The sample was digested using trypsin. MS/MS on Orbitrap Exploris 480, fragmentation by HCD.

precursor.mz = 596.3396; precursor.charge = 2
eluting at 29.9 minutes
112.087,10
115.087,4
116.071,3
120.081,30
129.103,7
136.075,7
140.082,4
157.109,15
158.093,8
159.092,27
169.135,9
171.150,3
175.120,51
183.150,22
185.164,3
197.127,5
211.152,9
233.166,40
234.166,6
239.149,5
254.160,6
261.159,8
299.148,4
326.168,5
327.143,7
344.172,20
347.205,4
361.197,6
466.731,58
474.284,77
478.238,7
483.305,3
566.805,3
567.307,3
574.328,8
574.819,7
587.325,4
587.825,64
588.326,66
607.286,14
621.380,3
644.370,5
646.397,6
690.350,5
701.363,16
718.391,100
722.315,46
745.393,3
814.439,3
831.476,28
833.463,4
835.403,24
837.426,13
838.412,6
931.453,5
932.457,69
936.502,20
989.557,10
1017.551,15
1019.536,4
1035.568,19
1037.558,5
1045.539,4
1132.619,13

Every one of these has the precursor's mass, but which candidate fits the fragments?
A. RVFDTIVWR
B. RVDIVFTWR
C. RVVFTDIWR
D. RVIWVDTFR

C: RVVFTDIWR.

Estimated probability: 99%
Peak annotations: b6 = 718.391 | y3 = 474.284 | precursor-NH3++ 13C = 588.326 | precursor-NH3++ = 587.825 | y1 = 175.120 | immonium F = 120.081 | b7 = 831.476 | immonium W = 159.092 | y7 = 936.502 | y2-NH3 = 344.172 | y8 = 1035.568 | b6-NH3 = 701.363 | y1-H2O = 157.109 | b8 = 1017.551 | y6 = 837.426 | immonium R-NH3 = 112.087 | a8 = 989.557 | y1-NH3 = 158.093 | y2 = 361.197 | y5 = 690.350 | b2-NH3 = 239.149 | precursor-H2O++ = 587.325 | b7-NH3 = 814.439
Likely also present: FIPLDEMATR, charge 2, m/z 596.81; its peaks: b2 = 261.159 | y3 = 347.205 | y5 = 607.286 | y6 = 722.315 | y7 = 835.403 | y8 = 932.457 | y9 = 1045.539